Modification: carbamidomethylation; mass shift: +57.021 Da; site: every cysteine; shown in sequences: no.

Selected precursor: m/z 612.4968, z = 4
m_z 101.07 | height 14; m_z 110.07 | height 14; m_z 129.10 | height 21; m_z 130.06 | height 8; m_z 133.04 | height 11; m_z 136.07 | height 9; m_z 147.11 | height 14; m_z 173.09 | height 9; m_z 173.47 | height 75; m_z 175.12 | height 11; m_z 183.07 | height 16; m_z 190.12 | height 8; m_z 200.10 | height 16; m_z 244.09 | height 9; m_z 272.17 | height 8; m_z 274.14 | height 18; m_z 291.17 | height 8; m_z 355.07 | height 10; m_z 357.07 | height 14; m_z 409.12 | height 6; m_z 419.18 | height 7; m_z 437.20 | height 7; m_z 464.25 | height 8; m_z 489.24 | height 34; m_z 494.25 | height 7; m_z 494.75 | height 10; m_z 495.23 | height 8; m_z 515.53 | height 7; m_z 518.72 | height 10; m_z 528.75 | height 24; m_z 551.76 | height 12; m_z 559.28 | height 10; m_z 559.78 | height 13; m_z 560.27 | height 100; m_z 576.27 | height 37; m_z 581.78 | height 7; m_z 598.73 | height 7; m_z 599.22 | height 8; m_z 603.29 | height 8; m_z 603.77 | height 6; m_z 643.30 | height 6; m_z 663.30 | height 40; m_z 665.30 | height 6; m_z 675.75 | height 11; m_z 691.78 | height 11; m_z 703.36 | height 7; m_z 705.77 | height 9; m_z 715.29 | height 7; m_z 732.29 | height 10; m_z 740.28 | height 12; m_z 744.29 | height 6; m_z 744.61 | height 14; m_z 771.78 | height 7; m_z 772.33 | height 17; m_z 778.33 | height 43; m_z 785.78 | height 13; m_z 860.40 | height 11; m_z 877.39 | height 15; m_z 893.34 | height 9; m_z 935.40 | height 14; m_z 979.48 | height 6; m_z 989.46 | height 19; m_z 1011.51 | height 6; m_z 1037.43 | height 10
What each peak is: {"101.07": "imm. Q", "110.07": "imm. H", "133.04": "imm. C(cam)", "175.12": "y1", "183.07": "b2-NH3", "200.10": "b2", "489.24": "y4", "576.27": "y5", "663.30": "y6", "705.77": "b12(2+)", "778.33": "y7", "785.78": "b13(2+)", "877.39": "y8", "1037.43": "y9"}
Proposed sequence: AQQCHGSTGHCWCVDSSGQER
Est. probability: 90%
Other contenders: none found
Calculated mass: 2445.9597 Da
Error: -0.7 ppm
Bonds covered: 8 of 20
Species: Labeo rohita
Residues the ladder does not order: A1-Q2, Q3-W12, G18-E20

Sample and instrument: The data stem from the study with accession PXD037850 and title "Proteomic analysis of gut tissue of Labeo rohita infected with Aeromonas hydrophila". The sample is from Labeo rohita. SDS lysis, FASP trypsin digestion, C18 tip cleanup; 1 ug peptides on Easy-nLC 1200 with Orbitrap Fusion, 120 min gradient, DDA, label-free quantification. Cleavage enzyme: trypsin. Mass spectrometer Orbitrap Fusion, fragmentation HCD.